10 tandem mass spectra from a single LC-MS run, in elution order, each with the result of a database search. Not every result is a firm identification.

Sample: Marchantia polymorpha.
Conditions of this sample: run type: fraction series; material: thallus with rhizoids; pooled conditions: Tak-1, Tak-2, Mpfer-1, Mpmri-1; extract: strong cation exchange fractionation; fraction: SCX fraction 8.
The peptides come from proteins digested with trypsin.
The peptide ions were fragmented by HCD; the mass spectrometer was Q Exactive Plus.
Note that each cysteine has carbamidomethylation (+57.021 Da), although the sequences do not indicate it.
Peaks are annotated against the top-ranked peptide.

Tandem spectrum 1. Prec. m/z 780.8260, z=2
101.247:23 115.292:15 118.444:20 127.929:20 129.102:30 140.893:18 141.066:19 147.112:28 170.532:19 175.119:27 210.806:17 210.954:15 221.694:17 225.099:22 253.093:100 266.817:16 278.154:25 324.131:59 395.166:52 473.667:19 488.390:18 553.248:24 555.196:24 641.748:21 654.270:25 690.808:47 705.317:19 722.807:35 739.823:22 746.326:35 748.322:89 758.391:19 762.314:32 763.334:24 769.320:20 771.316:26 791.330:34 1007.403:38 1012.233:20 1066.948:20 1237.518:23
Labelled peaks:
y1-H2O 129.102
y1 147.112
a2 225.099
b2 253.093
y2 278.154
b3 324.131
b4 395.166
y4 553.248
b5 555.196
b11++ 641.748
y11++ 654.270
y12-CH4SO++ 690.808
y12++ 722.807
p-CH4SO++ 748.322
a7 763.334
y6 769.320
p-H2O++ 771.316
b7 791.330
b9 1007.403
Match: DHAACHVTDQM[Oxidation]MK via the M+1 peak
Conf.: secure, 98%
Modifications: oxidation on M11
Calculated monoisotopic mass: 1558.6327 Da

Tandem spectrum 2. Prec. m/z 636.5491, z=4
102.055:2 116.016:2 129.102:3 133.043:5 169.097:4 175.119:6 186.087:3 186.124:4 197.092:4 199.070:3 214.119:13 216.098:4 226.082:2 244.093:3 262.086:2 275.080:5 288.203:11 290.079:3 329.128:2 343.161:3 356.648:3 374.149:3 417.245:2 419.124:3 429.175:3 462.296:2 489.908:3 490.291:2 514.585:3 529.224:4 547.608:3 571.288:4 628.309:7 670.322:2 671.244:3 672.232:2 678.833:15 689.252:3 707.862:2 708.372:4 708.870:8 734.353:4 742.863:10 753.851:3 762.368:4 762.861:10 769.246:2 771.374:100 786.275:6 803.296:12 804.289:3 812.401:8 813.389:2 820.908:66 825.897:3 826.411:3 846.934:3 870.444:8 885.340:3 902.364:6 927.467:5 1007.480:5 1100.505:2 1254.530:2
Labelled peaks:
imm. E 102.055
imm. C(cam) 133.043
y1 175.119
int(GQ) 186.087
a2 186.124
b2-NH3 197.092
b2 214.119
int(TN) 216.098
int(NE-H2O) 226.082
int(NE) 244.093
int(EC-CO) 262.086
int(CN) 275.080
y2 288.203
int(EC) 290.079
b3 343.161
int(CNV) 374.149
y3 417.245
y13+++ 514.585
b5 529.224
y14+++ 547.608
y9++ 571.288
y10++ 628.309
y11-NH3++ 670.322
b6-H2O 671.244
b6-NH3 672.232
y11++ 678.833
b6 689.252
y12-NH3++ 734.353
y12++ 742.863
y13-H2O++ 762.368
y13-NH3++ 762.861
y13++ 771.374
b7-NH3 786.275
b7 803.296
y14-NH3++ 812.401
y14++ 820.908
y15++ 870.444
b8-NH3 885.340
b8 902.364
y16++ 927.467
y17++ 1007.480
y19++ 1100.505
Match: VNEGECNVVGQTNSTNRHEELR via the M+1 peak
Conf.: secure, 99%
Modifications: only the fixed ones
Calculated monoisotopic mass: 2541.1626 Da

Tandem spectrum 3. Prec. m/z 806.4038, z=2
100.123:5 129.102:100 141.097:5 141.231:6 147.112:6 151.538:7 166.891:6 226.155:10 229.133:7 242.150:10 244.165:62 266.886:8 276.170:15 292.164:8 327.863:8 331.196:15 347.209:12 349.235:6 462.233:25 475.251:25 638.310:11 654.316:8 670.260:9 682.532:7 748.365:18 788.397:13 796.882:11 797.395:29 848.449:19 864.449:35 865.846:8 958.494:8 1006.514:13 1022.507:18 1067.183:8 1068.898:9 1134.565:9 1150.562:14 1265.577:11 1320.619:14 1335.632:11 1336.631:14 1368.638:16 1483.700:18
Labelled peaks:
y1-H2O 129.102
y1 147.112
y2-H2O 226.155
y2 244.165
b2 276.170
y3 331.196
b3 347.209
b4 462.233
y5 475.251
y6 638.310
b7 748.365
p-H2O++ 797.395
y8 864.449
y10 1022.507
y11 1150.562
y12 1265.577
y13 1336.631
b13 1368.638
y14 1483.700
Match: KFADQGTP[Oxidation]LYGSSPK
Conf.: favoured, 65%

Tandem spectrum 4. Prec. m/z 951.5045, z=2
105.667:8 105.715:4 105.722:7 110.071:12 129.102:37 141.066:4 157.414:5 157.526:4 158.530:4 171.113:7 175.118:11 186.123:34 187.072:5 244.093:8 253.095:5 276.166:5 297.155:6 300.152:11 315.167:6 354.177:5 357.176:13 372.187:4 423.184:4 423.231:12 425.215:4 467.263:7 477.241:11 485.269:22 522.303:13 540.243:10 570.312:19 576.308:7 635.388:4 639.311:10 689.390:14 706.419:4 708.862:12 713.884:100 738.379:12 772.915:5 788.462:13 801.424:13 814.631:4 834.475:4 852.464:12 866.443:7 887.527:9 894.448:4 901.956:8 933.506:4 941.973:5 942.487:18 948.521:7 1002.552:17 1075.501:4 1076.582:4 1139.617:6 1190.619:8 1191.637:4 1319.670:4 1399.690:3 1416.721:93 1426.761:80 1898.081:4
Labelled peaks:
b2 171.113
y1 175.118
int(GEG) 244.093
y2 276.166
int(EGK-H2O) 297.155
b3 300.152
int(EGK) 315.167
b4 357.176
int(GEGK) 372.187
y3 423.231
b5-H2O 467.263
b9++ 477.241
b5 485.269
y4 522.303
y5 635.388
y6-NH3 689.390
y6 706.419
y12++ 708.862
y13++ 772.915
y14++ 801.424
y7 834.475
y16++ 894.448
p-NH3++ 942.487
y8 948.521
y9 1076.582
y10 1190.619
y11 1319.670
y12-NH3 1399.690
y12 1416.721
Match: LGEGKPENQNQAIVFTR via the M+1 peak
Conf.: probable, 90%
Modifications: none
Calculated monoisotopic mass: 1899.9803 Da

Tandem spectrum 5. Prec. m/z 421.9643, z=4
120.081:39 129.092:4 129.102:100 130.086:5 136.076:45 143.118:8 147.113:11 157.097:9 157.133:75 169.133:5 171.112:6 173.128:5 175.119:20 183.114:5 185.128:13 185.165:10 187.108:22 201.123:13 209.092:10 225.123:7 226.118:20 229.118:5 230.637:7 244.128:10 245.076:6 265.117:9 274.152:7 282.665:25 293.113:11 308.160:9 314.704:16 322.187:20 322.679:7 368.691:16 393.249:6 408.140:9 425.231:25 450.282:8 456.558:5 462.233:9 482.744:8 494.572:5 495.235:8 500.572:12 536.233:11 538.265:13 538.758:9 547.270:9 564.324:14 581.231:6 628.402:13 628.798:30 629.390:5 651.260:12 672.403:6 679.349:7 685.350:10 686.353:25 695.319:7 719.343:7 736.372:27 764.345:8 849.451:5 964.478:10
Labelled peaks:
imm. F 120.081
imm. Y 136.076
int(LG-CO) 143.118
a2 157.133
int(LG) 171.112
y1 175.119
b2 185.128
int(LD-CO) 201.123
int(LD) 229.118
int(DK) 244.128
int(ED) 245.076
int(YE-CO) 265.117
y4-NH3++ 274.152
y4++ 282.665
int(YE) 293.113
y2 322.187
y6++ 368.691
int(YED) 408.140
y7++ 425.231
y3 450.282
y11+++ 462.233
y8++ 482.744
y12+++ 500.572
int(DKYE) 536.233
y13+++ 538.265
y9-NH3++ 538.758
y9++ 547.270
y4 564.324
y10++ 628.798
y5 679.349
y6-NH3 719.343
y6 736.372
y7 849.451
y8 964.478
Match: ALDKYEDLGDNKFR via the M+1 peak
Conf.: secure, 99%
Modifications: none
Calculated monoisotopic mass: 1682.8264 Da
From protein: Uncharacterized protein (AXG93_473s1090, A0A176W2F2)

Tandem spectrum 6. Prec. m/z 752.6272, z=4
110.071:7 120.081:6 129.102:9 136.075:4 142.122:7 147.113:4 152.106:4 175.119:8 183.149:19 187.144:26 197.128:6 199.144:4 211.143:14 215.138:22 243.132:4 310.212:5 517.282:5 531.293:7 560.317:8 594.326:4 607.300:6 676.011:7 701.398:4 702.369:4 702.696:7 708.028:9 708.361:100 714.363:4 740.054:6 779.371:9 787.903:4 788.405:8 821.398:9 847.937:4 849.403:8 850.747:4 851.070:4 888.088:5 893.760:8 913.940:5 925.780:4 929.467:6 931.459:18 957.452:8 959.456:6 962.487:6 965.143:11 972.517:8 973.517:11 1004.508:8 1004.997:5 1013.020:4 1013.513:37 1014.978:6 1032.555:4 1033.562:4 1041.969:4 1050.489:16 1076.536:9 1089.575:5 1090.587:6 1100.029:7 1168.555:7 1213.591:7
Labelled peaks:
imm. H 110.071
y1 175.119
a2 187.144
b2-H2O 197.128
b2 215.138
b3-H2O 310.212
y5 560.317
y11++ 607.300
y22+++ 779.371
y15++ 821.398
y8 849.403
y24+++ 850.747
y25+++ 893.760
y17++ 913.940
y26+++ 931.459
y18++ 957.452
y9 962.487
y27+++ 965.143
y19++ 1014.978
y20-NH3++ 1041.969
y20++ 1050.489
y10 1076.536
y21++ 1100.029
y22++ 1168.555
y11 1213.591
Match: LTIETIHVADSGQSQNVHNLSSDALNSR via the M+1 peak
Conf.: secure, 99%
Modifications: none
Calculated monoisotopic mass: 3005.4803 Da

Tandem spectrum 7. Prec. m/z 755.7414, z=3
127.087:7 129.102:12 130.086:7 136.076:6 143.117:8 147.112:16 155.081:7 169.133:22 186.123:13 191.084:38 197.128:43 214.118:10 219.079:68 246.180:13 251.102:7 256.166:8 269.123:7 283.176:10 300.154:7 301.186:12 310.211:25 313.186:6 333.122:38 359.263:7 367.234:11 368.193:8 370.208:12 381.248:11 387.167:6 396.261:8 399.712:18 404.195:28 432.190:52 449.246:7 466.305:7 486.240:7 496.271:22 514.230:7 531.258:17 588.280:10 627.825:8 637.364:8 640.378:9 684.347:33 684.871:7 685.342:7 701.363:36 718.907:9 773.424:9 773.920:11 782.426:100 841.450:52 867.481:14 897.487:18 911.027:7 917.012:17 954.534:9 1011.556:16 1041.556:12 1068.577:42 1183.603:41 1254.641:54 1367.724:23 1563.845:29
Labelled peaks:
y1-H2O 129.102
y1-NH3 130.086
y1 147.112
b2-CH4SO 155.081
int(PV-CO) 169.133
int(NV-CO) 186.123
a2 191.084
int(PV) 197.128
int(NV) 214.118
b2 219.079
y2 246.180
int(VVG) 256.166
b3-CH4SO 269.123
int(IAD) 300.154
int(IPV) 310.211
int(NVV) 313.186
b3 333.122
y3 359.263
int(VGIP) 367.234
b4-CH4SO 368.193
int(NVVG) 370.208
int(PVIA) 381.248
a4 404.195
b4 432.190
int(PVIAD) 496.271
b5-NH3 514.230
b5 531.258
b6 588.280
y13++ 627.825
b7-CH4SO 637.364
y6 640.378
b7 701.363
y16-H2O++ 773.424
y16-NH3++ 773.920
y16++ 782.426
y8 841.450
y18++ 867.481
b9 897.487
y19++ 917.012
y9 954.534
y10 1011.556
y11 1068.577
y12 1183.603
y13 1254.641
y14 1367.724
y16 1563.845
Match: M[Oxidation]ANVVGIPVIADGGISNSGHIVK via the M+1 peak
Conf.: secure, 99%
Modifications: oxidation on M1
Calculated monoisotopic mass: 2263.1995 Da
From protein: Inosine-5'-monophosphate dehydrogenase (AXG93_4201s1090, A0A176WAX8)

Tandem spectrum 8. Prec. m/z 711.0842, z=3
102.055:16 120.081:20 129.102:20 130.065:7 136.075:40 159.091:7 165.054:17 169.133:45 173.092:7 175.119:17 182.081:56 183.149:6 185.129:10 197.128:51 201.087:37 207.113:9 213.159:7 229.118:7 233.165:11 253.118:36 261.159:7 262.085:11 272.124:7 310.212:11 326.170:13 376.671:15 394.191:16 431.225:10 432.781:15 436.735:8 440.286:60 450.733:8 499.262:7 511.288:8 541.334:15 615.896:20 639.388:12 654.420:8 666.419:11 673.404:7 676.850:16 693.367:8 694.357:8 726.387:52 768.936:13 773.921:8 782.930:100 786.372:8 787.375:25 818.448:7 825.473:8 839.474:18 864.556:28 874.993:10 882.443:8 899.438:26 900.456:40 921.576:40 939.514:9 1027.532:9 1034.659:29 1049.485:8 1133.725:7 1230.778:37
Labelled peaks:
y1-H2O 129.102
b2 262.085
int(IPV) 310.212
b7++ 394.191
y8++ 432.781
y4 440.286
b8++ 450.733
b9++ 499.262
int(PATQI) 511.288
y5 541.334
y12++ 615.896
y6 654.420
b7 787.375
y8 864.556
b8-H2O 882.443
b8 900.456
y9 921.576
y10 1034.659
y11 1133.725
y12 1230.778
Match: NM[Oxidation]KPATQIPVIGPLLTPPVK via the M+1 peak
Conf.: secure, 98%
Modifications: oxidation on M2
Calculated monoisotopic mass: 2129.2282 Da

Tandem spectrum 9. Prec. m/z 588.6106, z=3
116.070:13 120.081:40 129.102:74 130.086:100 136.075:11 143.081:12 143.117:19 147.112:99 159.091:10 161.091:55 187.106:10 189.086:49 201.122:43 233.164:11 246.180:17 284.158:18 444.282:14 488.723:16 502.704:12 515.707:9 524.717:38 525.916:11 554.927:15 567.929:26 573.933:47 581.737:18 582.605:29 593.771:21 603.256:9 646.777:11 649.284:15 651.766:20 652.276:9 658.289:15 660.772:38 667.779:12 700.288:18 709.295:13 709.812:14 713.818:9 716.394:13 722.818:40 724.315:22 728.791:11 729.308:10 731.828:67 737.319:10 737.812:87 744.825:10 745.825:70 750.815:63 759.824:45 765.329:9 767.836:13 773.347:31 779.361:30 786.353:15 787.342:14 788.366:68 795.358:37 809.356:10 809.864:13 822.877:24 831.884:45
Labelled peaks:
imm. F 120.081
y1-H2O 129.102
y1-NH3 130.086
y1 147.112
a2 161.091
b2 189.086
int(SL) 201.122
y2 246.180
b3-H2O 284.158
y4 444.282
y14+++ 525.916
y15+++ 554.927
p-H2O+++ 582.605
y11++ 593.771
y12-H2O++ 649.284
y12++ 658.289
y7 716.394
y13-H2O++ 722.818
y13++ 731.828
y14-H2O++ 779.361
y14++ 788.366
y15-H2O++ 822.877
y15++ 831.884
Match: TSLFELFGDNASPTVK, carrying a calcium ion in place of two protons (+37.947 Da) at an undetermined site
Conf.: probable, 90%

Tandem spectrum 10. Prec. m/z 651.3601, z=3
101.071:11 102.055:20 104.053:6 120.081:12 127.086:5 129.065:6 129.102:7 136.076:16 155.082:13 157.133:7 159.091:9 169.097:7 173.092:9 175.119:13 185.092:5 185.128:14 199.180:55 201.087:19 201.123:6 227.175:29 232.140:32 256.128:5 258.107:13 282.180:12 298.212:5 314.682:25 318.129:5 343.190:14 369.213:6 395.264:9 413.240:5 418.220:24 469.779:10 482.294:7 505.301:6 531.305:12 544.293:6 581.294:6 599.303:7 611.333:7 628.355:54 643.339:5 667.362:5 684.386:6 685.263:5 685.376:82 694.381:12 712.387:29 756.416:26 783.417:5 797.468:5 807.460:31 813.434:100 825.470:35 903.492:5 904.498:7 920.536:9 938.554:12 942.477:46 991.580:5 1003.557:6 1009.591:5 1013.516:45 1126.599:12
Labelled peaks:
int(GA-CO) 101.071
imm. E 102.055
int(GP-CO) 127.086
int(GA) 129.065
int(GP) 155.082
int(AL-CO) 157.133
imm. W 159.091
int(PA) 169.097
int(AE-CO) 173.092
y1 175.119
int(SP) 185.092
int(AL) 185.128
a2 199.180
int(AE) 201.087
b2 227.175
y2 232.140
int(SPA) 256.128
int(AEG) 258.107
int(PAL) 282.180
int(ALL) 298.212
y5++ 314.682
int(TES) 318.129
y6++ 343.190
int(SPAL) 369.213
int(PALL) 395.264
y3 418.220
y4 531.305
b5 544.293
y5-NH3 611.333
y5 628.355
y6 685.376
b7-H2O 694.381
b7 712.387
y7 756.416
b8-H2O 807.460
y8 813.434
b8 825.470
b9-H2O 920.536
b9 938.554
y9 942.477
b10-H2O 991.580
b10 1009.591
y10 1013.516
y11 1126.599
Match: LLTESPALLAEGAGPLWGR via the M+1 peak
Conf.: secure, 99%
Modifications: none
Calculated monoisotopic mass: 1950.0575 Da